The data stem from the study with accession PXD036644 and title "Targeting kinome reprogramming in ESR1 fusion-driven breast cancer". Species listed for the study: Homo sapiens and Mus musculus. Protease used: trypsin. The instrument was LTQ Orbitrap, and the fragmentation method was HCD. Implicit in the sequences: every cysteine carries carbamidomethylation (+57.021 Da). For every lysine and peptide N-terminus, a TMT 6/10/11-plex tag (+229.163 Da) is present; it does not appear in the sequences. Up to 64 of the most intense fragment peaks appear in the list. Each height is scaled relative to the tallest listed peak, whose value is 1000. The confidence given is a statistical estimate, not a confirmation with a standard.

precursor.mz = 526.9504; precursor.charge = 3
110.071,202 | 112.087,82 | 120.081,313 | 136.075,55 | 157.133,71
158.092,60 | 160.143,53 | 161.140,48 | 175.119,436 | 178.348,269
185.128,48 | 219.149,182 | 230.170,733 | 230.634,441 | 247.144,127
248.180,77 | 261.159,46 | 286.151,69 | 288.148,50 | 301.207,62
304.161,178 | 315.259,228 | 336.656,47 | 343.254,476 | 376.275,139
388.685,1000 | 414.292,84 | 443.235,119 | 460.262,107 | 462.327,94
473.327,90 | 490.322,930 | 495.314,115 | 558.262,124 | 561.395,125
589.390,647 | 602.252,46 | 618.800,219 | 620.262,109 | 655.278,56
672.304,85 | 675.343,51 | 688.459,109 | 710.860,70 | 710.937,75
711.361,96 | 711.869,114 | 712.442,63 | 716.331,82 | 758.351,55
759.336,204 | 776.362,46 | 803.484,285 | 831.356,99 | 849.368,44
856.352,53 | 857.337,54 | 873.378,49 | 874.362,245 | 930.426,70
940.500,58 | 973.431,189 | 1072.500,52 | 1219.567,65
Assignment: IFVVDSNDRER, 0.99
Mods: only the fixed ones; Formula: C65[13C]4H112N19[15N]O22; Monoisotopic mass: 1577.8365 Da
Labelled peaks:
110.071,202 ? | 112.087,82 imm R-NH3 | 120.081,313 imm F | 136.075,55 ? | 157.133,71 ?
158.092,60 y(1)-NH3 | 160.143,53 ? | 161.140,48 ? | 175.119,436 y(1) | 178.348,269 ?
185.128,48 ? | 219.149,182 FV-CO internal | 230.170,733 cleaved tag | 230.634,441 y(3)^2+ | 247.144,127 FV internal
248.180,77 ? | 261.159,46 ? | 286.151,69 y(2)-H2O | 288.148,50 y(4)^2+ | 301.207,62 ?
304.161,178 y(2) | 315.259,228 a(1) | 336.656,47 y(5)-NH3^2+ | 343.254,476 b(1) | 376.275,139 ?
388.685,1000 y(6)^2+ | 414.292,84 ? | 443.235,119 y(3)-NH3 | 460.262,107 y(3) | 462.327,94 a(2)
473.327,90 ? | 490.322,930 b(2) | 495.314,115 ? | 558.262,124 y(4)-NH3 | 561.395,125 a(3)
589.390,647 b(3) | 602.252,46 ? | 618.800,219 y(10)^2+ | 620.262,109 ? | 655.278,56 ?
672.304,85 y(5)-NH3 | 675.343,51 ? | 688.459,109 b(4) | 710.860,70 ? | 710.937,75 ?
711.361,96 ? | 711.869,114 ? | 712.442,63 ? | 716.331,82 ? | 758.351,55 y(6)-H2O
759.336,204 y(6)-NH3 | 776.362,46 y(6) | 803.484,285 b(5) | 831.356,99 ? | 849.368,44 ?
856.352,53 ? | 857.337,54 ? | 873.378,49 y(7)-H2O | 874.362,245 y(7)-NH3 | 930.426,70 ?
940.500,58 ? | 973.431,189 y(8)-NH3 | 1072.500,52 y(9)-NH3 | 1219.567,65 y(10)-NH3